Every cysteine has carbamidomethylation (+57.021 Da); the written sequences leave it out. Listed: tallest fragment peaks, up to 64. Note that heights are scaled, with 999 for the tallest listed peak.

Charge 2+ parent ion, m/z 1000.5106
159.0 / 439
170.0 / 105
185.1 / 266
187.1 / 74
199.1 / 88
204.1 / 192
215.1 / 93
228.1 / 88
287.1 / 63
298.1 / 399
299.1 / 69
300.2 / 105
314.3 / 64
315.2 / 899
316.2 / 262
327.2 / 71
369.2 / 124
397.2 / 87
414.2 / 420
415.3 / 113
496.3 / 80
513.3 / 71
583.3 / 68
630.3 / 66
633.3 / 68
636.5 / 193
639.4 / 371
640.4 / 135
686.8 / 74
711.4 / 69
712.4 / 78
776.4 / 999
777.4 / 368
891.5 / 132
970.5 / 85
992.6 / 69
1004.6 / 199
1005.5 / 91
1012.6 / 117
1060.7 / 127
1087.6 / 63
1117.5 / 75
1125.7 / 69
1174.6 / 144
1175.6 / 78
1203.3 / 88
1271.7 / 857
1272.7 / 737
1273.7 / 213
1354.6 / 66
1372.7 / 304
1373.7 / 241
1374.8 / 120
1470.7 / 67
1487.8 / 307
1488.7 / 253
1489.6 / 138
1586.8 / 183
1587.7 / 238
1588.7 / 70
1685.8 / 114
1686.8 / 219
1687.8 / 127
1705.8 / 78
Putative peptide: WQVVDTPGILDHPLEDR(+10.01)
ID confidence: 0.99
Modifications: a heavy SILAC label on R17; Chemical formula: C83[13C]6H136N20[15N]4O28; Error: +1.4 ppm; Matched intensity: 70%; Order not shown by the fragments: W1-Q2, P13-E15
Explained peaks: y1 (185.1) | a2 (287.1) | b2-NH3 (298.1) | y2 (300.2) | b2 (315.2) | b3-NH3 (397.2) | b3 (414.2) | b3 M+1 (415.3) | b4-NH3 (496.3) | b4 (513.3) | y11^2 (636.5) | y5 (639.4) | y5 M+1 (640.4) | y12^2 (686.8) | b6-H2O (711.4) | b6-NH3 (712.4) | y6 (776.4) | y6 M+1 (777.4) | y7 (891.5) | y8 (1004.6) | y8 M+1 (1005.5) | y9 (1117.5) | y10 (1174.6) | y10 M+1 (1175.6) | y11 (1271.7) | y11 M+1 (1272.7) | y12-H2O (1354.6) | y12 (1372.7) | y12 M+1 (1373.7) | y13-NH3 (1470.7) | y13 (1487.8) | y13 M+1 (1488.7) | y14 (1586.8) | y15 (1685.8)

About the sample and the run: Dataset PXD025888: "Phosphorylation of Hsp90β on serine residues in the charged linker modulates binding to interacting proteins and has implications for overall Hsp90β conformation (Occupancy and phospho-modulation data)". Sampled organism(s): Homo sapiens. Acquisition instrument: Orbitrap Fusion. Low-resolution MS/MS; allow 0.5 m/z on fragment masses.